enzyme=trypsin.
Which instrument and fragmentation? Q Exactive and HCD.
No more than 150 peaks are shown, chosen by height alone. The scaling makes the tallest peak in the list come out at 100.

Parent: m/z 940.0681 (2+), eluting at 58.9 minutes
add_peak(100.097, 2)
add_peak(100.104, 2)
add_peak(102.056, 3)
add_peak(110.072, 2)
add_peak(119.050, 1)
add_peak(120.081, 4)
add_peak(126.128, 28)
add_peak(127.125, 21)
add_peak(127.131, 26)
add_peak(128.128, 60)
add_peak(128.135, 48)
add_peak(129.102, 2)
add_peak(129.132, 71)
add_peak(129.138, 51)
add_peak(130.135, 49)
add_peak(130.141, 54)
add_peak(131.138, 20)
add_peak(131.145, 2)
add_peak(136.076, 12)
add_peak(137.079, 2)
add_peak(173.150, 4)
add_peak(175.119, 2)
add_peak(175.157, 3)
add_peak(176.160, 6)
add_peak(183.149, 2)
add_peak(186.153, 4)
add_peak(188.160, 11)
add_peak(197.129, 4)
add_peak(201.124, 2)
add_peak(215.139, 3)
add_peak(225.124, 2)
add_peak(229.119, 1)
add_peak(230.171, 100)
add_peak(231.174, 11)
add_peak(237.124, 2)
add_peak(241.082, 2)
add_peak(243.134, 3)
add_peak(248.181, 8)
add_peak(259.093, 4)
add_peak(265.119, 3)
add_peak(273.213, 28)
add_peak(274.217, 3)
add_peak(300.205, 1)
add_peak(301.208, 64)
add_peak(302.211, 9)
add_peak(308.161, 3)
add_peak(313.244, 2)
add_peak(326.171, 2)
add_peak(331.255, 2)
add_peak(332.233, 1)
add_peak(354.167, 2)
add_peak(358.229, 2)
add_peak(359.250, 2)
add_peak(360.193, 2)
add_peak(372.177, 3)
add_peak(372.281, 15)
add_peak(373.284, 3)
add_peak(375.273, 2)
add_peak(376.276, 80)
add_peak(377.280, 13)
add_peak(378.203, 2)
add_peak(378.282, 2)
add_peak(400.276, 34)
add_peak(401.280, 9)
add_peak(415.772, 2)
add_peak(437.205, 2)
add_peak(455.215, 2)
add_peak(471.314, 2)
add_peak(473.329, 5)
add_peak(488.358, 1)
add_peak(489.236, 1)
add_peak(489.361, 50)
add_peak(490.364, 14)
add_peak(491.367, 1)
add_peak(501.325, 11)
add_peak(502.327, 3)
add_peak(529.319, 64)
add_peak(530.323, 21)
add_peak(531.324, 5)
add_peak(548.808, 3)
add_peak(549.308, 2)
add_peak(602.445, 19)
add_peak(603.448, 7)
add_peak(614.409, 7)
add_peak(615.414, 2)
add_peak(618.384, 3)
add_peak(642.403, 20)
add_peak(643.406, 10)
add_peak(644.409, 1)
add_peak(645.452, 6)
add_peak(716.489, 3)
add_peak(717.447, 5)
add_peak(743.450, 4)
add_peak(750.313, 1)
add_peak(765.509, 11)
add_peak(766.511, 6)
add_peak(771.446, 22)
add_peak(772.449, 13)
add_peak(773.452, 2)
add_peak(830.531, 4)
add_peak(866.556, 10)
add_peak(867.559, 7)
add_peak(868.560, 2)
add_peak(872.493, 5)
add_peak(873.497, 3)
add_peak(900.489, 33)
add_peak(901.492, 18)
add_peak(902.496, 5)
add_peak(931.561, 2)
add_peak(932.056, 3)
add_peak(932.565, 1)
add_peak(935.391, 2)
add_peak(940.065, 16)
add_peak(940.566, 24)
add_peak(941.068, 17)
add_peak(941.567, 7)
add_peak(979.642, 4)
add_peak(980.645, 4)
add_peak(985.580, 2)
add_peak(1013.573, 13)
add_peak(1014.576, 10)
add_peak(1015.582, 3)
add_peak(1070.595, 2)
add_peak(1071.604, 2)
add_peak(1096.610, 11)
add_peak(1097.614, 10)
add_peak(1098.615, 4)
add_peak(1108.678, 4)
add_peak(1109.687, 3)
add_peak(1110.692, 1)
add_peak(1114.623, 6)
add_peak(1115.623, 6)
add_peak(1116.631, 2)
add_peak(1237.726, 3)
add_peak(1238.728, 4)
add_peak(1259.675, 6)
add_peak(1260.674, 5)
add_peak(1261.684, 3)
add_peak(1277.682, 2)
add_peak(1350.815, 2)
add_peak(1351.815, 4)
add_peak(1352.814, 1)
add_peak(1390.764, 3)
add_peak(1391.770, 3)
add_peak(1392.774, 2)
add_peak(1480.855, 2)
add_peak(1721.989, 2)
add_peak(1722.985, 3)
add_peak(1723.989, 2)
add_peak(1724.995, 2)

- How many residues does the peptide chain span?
  12 residues long.

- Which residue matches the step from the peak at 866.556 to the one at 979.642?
  The spacing comes out at 113.086. That corresponds to leucine or isoleucine (L/I), residue mass 113.084.

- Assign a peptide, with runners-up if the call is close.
    [TMT6plex]-AVEIEELTYIIK[TMT6plex] (very high, 99%)

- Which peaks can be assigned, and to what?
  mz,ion
102.056,imm(E)
126.128,tag reporter
127.125,tag reporter
127.131,tag reporter
128.128,tag reporter
128.135,tag reporter
129.132,tag reporter
129.138,tag reporter
130.135,tag reporter
130.141,tag reporter
131.138,tag reporter
131.145,tag reporter
136.076,imm(Y)
137.079,imm(Y) isotope
197.129,internal LT-18
201.124,internal VE-28
215.139,internal LT
225.124,internal EI-18
229.119,internal VE
230.171,intact tag
231.174,intact tag isotope
237.124,internal TY-28
241.082,internal EE-18
243.134,internal EI
259.093,internal EE
265.119,internal TY
273.213,a(1)
274.217,a(1) isotope
301.208,b(1)
302.211,b(1) isotope
354.167,internal EIE-18
359.250,y(1)-17
360.193,internal LTY-18
372.177,internal EIE
372.281,a(2)
373.284,a(2) isotope
376.276,y(1)
377.280,y(1) isotope
378.203,internal LTY
378.282,y(1) 2nd isotope
400.276,b(2)
401.280,b(2) isotope
489.361,y(2)
490.364,y(2) isotope
491.367,y(2) 2nd isotope
501.325,a(3)
502.327,a(3) isotope
529.319,b(3)
530.323,b(3) isotope
531.324,b(3) 2nd isotope
602.445,y(3)
603.448,y(3) isotope
614.409,a(4)
615.414,a(4) isotope
642.403,b(4)
643.406,b(4) isotope
644.409,b(4) 2nd isotope
743.450,a(5)
765.509,y(4)
766.511,y(4) isotope
771.446,b(5)
772.449,b(5) isotope
773.452,b(5) 2nd isotope
866.556,y(5)
867.559,y(5) isotope
868.560,y(5) 2nd isotope
872.493,a(6)
873.497,a(6) isotope
900.489,b(6)
901.492,b(6) isotope
902.496,b(6) 2nd isotope
940.065,precursor(2+)
940.566,precursor(2+) isotope
941.068,precursor(2+) 2nd isotope
941.567,precursor(2+) 3rd isotope
979.642,y(6)
980.645,y(6) isotope
985.580,a(7)
1013.573,b(7)
1014.576,b(7) isotope
1015.582,b(7) 2nd isotope
1096.610,b(8)-18
1097.614,b(8)-18 isotope
1098.615,b(8)-18 2nd isotope
1108.678,y(7)
1109.687,y(7) isotope
1110.692,y(7) 2nd isotope
1114.623,b(8)
1115.623,b(8) isotope
1116.631,b(8) 2nd isotope
1237.726,y(8)
1238.728,y(8) isotope
1259.675,b(9)-18
1260.674,b(9)-18 isotope
1261.684,b(9)-18 2nd isotope
1277.682,b(9)
1350.815,y(9)
1351.815,y(9) isotope
1352.814,y(9) 2nd isotope
1390.764,b(10)
1391.770,b(10) isotope
1392.774,b(10) 2nd isotope

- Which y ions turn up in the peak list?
  y1, y2, y3, y4, y5, y6, y7, y8 and y9.

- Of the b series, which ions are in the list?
  b1, b2, b3, b4, b5, b6, b7, b8, b9 and b10.